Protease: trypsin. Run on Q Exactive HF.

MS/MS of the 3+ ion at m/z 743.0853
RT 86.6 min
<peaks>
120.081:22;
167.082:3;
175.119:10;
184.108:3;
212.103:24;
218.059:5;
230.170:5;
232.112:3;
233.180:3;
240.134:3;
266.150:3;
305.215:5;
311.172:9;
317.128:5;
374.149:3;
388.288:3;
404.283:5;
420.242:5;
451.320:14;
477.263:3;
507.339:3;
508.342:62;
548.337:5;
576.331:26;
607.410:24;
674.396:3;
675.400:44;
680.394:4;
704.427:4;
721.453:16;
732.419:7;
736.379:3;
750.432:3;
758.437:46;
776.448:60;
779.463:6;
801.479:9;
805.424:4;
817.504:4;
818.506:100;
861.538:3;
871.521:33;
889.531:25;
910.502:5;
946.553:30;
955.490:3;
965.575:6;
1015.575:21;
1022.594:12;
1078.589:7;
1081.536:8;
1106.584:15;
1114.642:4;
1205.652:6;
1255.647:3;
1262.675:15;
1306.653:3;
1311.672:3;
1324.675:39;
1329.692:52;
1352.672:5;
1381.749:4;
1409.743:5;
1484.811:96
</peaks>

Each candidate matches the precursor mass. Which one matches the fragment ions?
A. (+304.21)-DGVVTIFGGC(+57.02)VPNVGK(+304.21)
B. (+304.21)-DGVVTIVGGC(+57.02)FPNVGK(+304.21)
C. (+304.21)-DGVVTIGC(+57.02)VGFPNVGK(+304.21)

C. Totals of matched b and y ions: 12 for A, 14 for B and 18 for C.

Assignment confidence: 99%
Peaks accounted for: y1 (451.32) | y2 (508.34) | y3 (607.41) | y4 (721.45) | y5 (818.51) | y6 (965.58) | y7 (1022.59) | b1 (420.24) | b2 (477.26) | b3 (576.33) | b4 (675.40) | b5 (776.45) | b6 (889.53) | b7 (946.55) | b8 (1106.58) | b9 (1205.65) | b10 (1262.68) | b11 (1409.74) | y4-NH3 (704.43) | y5-NH3 (801.48) | b5-H2O (758.44) | b6-H2O (871.52) | a3 (548.34) | a6 (861.54) | a8 (1078.59) | a11 (1381.75) | int. PN-CO (184.11) | int. PN (212.10) | int. GC(+57.02) (218.06) | int. PNV (311.17) | int. GC(+57.02)V (317.13) | int. GC(+57.02)VG (374.15) | immonium F (120.08) | cleaved tag (305.22)